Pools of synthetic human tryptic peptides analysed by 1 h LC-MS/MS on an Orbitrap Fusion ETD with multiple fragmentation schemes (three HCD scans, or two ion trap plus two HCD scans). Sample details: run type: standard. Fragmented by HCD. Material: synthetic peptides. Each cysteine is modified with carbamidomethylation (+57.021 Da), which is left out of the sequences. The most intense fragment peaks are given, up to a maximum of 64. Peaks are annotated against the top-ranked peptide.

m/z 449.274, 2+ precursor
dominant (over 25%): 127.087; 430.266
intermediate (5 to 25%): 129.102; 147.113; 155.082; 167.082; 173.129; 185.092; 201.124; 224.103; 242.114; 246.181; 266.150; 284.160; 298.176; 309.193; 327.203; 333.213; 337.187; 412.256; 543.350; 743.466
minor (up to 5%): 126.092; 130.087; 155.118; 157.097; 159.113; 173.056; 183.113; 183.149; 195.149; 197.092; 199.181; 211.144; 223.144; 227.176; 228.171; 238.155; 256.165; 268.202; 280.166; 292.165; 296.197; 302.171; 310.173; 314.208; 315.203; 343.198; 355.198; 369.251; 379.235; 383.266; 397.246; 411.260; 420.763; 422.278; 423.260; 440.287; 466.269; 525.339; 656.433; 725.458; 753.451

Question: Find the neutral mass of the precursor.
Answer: 896.533 Da, from (m/z − 1.00728) × 2.

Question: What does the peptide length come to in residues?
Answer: A total of 9 residues.

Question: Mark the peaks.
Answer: a2 (127.087), y1-H2O (129.102), y1-NH3 (130.087), y1 (147.113), b2 (155.082), int. PS-CO (157.097), int. PS-H2O (167.082), int. SL-CO (173.129), int. SL-H2O (183.113), int. IP-CO (183.149), int. PS (185.092), int. LI-CO (199.181), int. SL (201.124), int. IP (211.144), b3-H2O (224.103), int. LI (227.176), y2-H2O (228.171), b3 (242.114), y2 (246.181), int. PSV-H2O (266.150), int. PSL-H2O (280.166), int. PSV (284.160), int. SLI-H2O (296.197), int. PSL (298.176), int. SLI (314.208), y3-H2O (315.203), a4 (327.203), y3 (333.213), b4-H2O (337.187), b4 (355.198), int. IPSV (397.246), int. PSLI (411.260), y4-H2O (412.256), y8(2+) (420.763), y4 (430.266), y5-H2O (525.339), y5 (543.350), y6 (656.433), y7-H2O (725.458), y7 (743.466)

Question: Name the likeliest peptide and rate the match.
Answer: GPSLIPSVK
Match confidence: 99%